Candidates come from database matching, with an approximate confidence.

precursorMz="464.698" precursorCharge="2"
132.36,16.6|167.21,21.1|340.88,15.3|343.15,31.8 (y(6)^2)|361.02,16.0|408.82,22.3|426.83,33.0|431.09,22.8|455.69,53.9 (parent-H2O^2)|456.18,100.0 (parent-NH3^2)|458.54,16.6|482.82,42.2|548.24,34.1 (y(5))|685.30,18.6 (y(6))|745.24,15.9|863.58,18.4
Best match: QDHGDNSR (prob. 65%)
Neutral mass: 927.381 Da

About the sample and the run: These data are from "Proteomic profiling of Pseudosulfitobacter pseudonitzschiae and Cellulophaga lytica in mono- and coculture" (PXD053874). The study's record names Cellulophaga lytica and Pseudosulfitobacter pseudonitzschiae. Proteolysis: trypsin. Spectra from Orbitrap Exploris 480, fragmentation method HCD.